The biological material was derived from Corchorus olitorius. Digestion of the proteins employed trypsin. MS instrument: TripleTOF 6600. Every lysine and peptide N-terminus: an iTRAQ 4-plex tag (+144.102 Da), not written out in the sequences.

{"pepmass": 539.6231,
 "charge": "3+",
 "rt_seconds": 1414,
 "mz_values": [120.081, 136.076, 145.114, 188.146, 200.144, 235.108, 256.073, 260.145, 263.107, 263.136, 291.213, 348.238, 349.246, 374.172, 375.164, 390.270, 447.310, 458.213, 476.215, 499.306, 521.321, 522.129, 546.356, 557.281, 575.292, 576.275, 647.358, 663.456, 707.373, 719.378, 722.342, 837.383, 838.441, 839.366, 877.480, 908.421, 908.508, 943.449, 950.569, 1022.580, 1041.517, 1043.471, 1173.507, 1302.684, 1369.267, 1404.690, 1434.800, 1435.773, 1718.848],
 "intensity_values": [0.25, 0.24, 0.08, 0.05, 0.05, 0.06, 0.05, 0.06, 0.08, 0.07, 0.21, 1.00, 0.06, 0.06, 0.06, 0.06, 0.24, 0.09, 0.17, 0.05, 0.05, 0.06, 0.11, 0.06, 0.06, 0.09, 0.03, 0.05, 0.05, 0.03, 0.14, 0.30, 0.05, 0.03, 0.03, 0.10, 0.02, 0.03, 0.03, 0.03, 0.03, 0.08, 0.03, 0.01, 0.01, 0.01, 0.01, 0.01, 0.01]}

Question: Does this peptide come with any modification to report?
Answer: Negative.

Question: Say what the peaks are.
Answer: 291.213 = y1, 348.238 = y2, 447.310 = y3, 260.145 = b1, 375.164 = b2, 476.215 = b3, 575.292 = b4, 722.342 = b5, 837.383 = b6, 908.421 = b7, 877.480 = y7-H2O, 458.213 = b3-H2O, 557.281 = b4-H2O, 235.108 = internal AY, 263.107 = internal FD, 120.081 = imm(F), 136.076 = imm(Y), 145.114 = intact tag, 349.246 = y2 isotope

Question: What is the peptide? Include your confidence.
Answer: {"DDTVFDAYVVGK": "99%"}